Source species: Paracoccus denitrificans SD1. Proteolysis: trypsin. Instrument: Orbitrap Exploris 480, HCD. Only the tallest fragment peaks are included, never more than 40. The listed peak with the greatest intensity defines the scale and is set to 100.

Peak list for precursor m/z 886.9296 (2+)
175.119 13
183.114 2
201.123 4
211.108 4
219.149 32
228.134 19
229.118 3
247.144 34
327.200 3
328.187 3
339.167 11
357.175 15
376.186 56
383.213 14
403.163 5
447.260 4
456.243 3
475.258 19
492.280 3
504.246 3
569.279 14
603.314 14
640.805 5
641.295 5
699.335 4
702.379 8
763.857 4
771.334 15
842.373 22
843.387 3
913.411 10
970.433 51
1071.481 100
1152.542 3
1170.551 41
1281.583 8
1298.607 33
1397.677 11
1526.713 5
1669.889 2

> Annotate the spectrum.
175.12 y(1)+; 183.11 internal VT-H2O; 201.12 internal VT; 211.11 internal VE-H2O; 219.15 a(2)+; 228.13 internal VQ; 229.12 internal VE; 247.14 b(2)+; 327.20 internal VQV; 328.19 internal VEV; 339.17 internal EVQ-H2O; 357.18 internal EVQ; 376.19 b(3)+; 383.21 y(3)+; 447.26 a(4)+; 456.24 internal VEVQ; 475.26 b(4)+; 569.28 y(5)+; 603.31 b(5)+; 640.81 y(13)-H2O++; 641.30 y(13)-NH3++; 699.34 y(14)++; 702.38 b(6)+; 763.86 y(15)++; 771.33 y(7)+; 842.37 y(8)+; 913.41 y(9)+; 970.43 y(10)+; 1071.48 y(11)+; 1152.54 y(12)-H2O+; 1170.55 y(12)+; 1281.58 y(13)-NH3+; 1298.61 y(13)+; 1397.68 y(14)+; 1526.71 y(15)+

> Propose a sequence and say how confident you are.
* FVEVQVTGAASDADAHR	confident

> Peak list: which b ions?
b2, b3, b4, b5 and b6.

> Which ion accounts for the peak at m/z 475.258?
Identity of m/z 475.258: b(4)+ - the first 4 residues (FVEV), charge 1+.

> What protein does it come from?
Arginine biosynthesis bifunctional protein ArgJ (argJ, A1B590), residues 342 to 358.